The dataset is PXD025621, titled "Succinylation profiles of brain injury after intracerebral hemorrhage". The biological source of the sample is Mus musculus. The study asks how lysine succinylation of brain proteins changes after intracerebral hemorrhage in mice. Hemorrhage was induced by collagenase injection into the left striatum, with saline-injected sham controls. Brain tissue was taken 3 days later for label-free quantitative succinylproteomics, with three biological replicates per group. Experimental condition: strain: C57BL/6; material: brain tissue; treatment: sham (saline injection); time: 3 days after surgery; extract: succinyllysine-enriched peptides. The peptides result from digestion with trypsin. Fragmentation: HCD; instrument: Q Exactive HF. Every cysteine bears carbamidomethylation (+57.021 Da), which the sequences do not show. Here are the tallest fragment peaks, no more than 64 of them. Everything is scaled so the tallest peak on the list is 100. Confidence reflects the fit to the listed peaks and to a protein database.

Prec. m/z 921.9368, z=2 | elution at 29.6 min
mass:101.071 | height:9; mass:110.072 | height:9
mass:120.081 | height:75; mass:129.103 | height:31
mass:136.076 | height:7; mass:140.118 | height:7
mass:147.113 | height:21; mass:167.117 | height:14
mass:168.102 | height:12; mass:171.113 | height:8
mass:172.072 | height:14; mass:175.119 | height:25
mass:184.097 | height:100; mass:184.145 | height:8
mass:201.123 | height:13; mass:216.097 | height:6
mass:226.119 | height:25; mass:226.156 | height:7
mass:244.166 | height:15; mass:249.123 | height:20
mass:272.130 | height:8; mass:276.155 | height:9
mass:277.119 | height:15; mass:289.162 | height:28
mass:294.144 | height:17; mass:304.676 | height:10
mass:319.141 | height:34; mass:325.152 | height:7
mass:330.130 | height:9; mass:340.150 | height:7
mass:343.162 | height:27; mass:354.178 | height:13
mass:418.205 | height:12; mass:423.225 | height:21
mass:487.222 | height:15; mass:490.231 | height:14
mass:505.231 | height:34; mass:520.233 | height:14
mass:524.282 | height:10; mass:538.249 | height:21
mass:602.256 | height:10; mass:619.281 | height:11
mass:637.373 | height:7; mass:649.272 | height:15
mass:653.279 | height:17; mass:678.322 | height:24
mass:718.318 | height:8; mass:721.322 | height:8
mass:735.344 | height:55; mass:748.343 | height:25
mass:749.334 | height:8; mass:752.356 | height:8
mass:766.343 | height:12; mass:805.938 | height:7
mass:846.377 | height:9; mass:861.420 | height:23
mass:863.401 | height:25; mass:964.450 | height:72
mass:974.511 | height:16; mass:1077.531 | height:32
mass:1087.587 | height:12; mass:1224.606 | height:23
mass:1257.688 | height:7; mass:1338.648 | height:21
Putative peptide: FEK[Succinyl]NFITQGPYENR [near certain]
Modified residues: succinylation on K3
Elemental formula: C83H119N21O27
Calculated mass: 1841.8584 Da
Error: +0.3 ppm
Ion assignments:
mass:101.071 | height:9 | ann:imm Q; mass:110.072 | height:9 | ann:?
mass:120.081 | height:75 | ann:imm F; mass:129.103 | height:31 | ann:?
mass:136.076 | height:7 | ann:imm Y; mass:140.118 | height:7 | ann:?
mass:147.113 | height:21 | ann:?; mass:167.117 | height:14 | ann:?
mass:168.102 | height:12 | ann:?; mass:171.113 | height:8 | ann:?
mass:172.072 | height:14 | ann:?; mass:175.119 | height:25 | ann:y1
mass:184.097 | height:100 | ann:?; mass:184.145 | height:8 | ann:?
mass:201.123 | height:13 | ann:?; mass:216.097 | height:6 | ann:?
mass:226.119 | height:25 | ann:?; mass:226.156 | height:7 | ann:?
mass:244.166 | height:15 | ann:?; mass:249.123 | height:20 | ann:a2
mass:272.130 | height:8 | ann:?; mass:276.155 | height:9 | ann:?
mass:277.119 | height:15 | ann:b2; mass:289.162 | height:28 | ann:y2
mass:294.144 | height:17 | ann:?; mass:304.676 | height:10 | ann:?
mass:319.141 | height:34 | ann:?; mass:325.152 | height:7 | ann:?
mass:330.130 | height:9 | ann:?; mass:340.150 | height:7 | ann:?
mass:343.162 | height:27 | ann:internal K[Succinyl]N; mass:354.178 | height:13 | ann:?
mass:418.205 | height:12 | ann:y3; mass:423.225 | height:21 | ann:?
mass:487.222 | height:15 | ann:b3-H2O; mass:490.231 | height:14 | ann:internal K[Succinyl]NF
mass:505.231 | height:34 | ann:b3; mass:520.233 | height:14 | ann:?
mass:524.282 | height:10 | ann:?; mass:538.249 | height:21 | ann:?
mass:602.256 | height:10 | ann:?; mass:619.281 | height:11 | ann:?
mass:637.373 | height:7 | ann:?; mass:649.272 | height:15 | ann:?
mass:653.279 | height:17 | ann:?; mass:678.322 | height:24 | ann:y5
mass:718.318 | height:8 | ann:y6-NH3; mass:721.322 | height:8 | ann:?
mass:735.344 | height:55 | ann:y6; mass:748.343 | height:25 | ann:?
mass:749.334 | height:8 | ann:?; mass:752.356 | height:8 | ann:?
mass:766.343 | height:12 | ann:b5; mass:805.938 | height:7 | ann:?
mass:846.377 | height:9 | ann:y7-NH3; mass:861.420 | height:23 | ann:b6-H2O
mass:863.401 | height:25 | ann:y7; mass:964.450 | height:72 | ann:y8
mass:974.511 | height:16 | ann:?; mass:1077.531 | height:32 | ann:y9
mass:1087.587 | height:12 | ann:?; mass:1224.606 | height:23 | ann:y10
mass:1257.688 | height:7 | ann:?; mass:1338.648 | height:21 | ann:y11